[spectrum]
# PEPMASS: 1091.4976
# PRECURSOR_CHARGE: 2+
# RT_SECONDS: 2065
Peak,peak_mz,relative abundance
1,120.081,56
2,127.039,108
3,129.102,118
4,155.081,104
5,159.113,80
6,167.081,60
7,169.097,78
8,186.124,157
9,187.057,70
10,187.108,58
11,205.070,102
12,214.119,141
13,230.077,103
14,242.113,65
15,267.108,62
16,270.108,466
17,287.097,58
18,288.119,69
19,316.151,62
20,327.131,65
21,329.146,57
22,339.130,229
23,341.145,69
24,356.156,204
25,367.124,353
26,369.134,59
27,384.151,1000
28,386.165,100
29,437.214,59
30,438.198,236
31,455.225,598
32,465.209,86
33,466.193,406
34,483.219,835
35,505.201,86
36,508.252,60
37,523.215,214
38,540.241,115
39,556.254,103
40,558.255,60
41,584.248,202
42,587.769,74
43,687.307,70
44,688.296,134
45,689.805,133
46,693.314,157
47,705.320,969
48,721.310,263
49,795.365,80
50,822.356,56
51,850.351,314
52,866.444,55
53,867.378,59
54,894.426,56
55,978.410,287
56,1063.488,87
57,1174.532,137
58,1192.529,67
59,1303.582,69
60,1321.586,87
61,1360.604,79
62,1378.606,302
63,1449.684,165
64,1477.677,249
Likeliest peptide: SVEMHHEQLTEGVPGDNVGF (prob. 99%)
Mods: none
Formula: C93H140N26O33S
Calculated mass: 2180.9797 Da
Backbone bonds with an ion: 9 of 19
Measured neutral mass: 2180.981 Da
Specificity: one end was not made by the enzyme
Order not fixed by the main ion series: S1-V2, M4-H5, L9-E11, P14-F20
Explained peaks: 705.320 = y7; 187.108 = b2; 316.151 = b3; 584.248 = b5; 721.310 = b6; 850.351 = b7; 978.410 = b8; 1321.586 = b11; 1378.606 = b12; 689.805 = b12^2+; 1477.677 = b13; 687.307 = y7-H2O; 688.296 = y7-NH3; 169.097 = b2-H2O; 1174.532 = b10-H2O; 587.769 = b10-H2O^2+; 1303.582 = b11-H2O; 1360.604 = b12-H2O; 159.113 = a2; 556.254 = a5; 693.314 = a6; 822.356 = a7; 1449.684 = a13; 270.108 = internal-PGD; 287.097 = internal-GDN; 288.119 = internal-TEG; 329.146 = internal-DNV; 384.151 = internal-PGDN; 386.165 = internal-GDNV; 483.219 = internal-PGDNV; 508.252 = internal-HEQL; 540.241 = internal-PGDNVG; 120.081 = immonium F

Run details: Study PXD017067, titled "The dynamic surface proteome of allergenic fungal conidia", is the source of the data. The sample: organism: Alternaria alternata; material: resting conidia. For digestion, trypsin was used. The instrument in this experiment was Q Exactive.